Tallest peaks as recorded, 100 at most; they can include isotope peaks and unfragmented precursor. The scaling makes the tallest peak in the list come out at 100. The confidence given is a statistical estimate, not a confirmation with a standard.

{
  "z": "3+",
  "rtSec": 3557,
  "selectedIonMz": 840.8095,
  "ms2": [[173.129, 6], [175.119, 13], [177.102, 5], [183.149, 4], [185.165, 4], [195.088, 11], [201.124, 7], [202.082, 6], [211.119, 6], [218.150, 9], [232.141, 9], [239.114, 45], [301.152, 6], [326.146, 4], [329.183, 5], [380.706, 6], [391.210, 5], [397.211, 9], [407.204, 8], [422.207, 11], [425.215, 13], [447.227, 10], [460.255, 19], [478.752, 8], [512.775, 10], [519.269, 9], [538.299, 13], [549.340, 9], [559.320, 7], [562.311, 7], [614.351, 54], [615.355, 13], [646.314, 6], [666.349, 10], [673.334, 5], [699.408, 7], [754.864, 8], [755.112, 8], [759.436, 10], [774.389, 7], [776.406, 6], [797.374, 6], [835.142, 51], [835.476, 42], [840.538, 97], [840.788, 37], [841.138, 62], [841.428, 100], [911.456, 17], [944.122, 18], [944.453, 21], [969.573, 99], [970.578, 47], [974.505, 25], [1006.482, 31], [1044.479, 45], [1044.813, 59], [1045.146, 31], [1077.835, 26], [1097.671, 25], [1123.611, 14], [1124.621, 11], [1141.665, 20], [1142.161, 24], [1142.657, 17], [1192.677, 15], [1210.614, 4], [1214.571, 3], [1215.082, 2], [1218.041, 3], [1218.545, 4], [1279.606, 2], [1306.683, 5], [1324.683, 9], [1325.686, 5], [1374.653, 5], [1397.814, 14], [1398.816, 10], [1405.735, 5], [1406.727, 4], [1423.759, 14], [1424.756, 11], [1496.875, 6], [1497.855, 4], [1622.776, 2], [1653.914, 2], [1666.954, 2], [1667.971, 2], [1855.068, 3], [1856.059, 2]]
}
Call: HTSVIQSTGLVSNVKPLSLVNQAK
Estimated confidence: 99%
Formula: C110H190N32O35
Calculated monoisotopic mass: 2519.4071 Da
Protein: Bromodomain adjacent to zinc finger domain protein 2B (Baz2b, A2AUY4)
Location: 324-347
Species: Mus musculus
Neutral mass: 2519.407 Da
Residues whose order the peaks leave open: H1-T2, S7-G9, S12-N13, P16-L17, S18-L19, N21-Q22, A23-K24
Peak assignments: y2 218.150, y4 460.255, y5 559.320, y7 759.436, y9 969.573, y10 1097.671, y10^2+ 549.340, y13 1397.814, y13^2+ 699.408, y14 1496.875, y18 1855.068, y22^2+ 1141.665, b2 239.114, b3 326.146, b4 425.215, b5 538.299, b9 911.456, b10^2+ 512.775, b11 1123.611, b11^2+ 562.311, b13 1324.683, b14 1423.759, y2-NH3 201.124, y3-NH3 329.183, b4-H2O 407.204, b9-H2O^2+ 447.227, b13-H2O 1306.683, b14-H2O 1405.735, a2 211.119, parent-NH3^3+ 835.142, internal SN 202.082, internal VSN 301.152, parent-NH3^3+ isotope 835.476, y9 isotope 970.578, b11 isotope 1124.621, y22^2+ isotope 1142.161, y22^2+ 2nd isotope 1142.657, b13 isotope 1325.686, y13 isotope 1398.816, b14 isotope 1424.756, y18 isotope 1856.059

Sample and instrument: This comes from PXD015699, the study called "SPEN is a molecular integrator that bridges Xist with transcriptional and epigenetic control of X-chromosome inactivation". Species of origin: Mus musculus. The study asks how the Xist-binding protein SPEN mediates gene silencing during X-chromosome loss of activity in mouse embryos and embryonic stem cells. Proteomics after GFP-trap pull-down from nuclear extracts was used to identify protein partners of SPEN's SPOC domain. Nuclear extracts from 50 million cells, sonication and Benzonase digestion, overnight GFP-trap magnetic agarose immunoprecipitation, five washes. Conditions of this sample: material: nuclear extract; extract: GFP-trap immunoprecipitate. The protease here was trypsin. How were the spectra acquired? On Q Exactive HF-X, using HCD.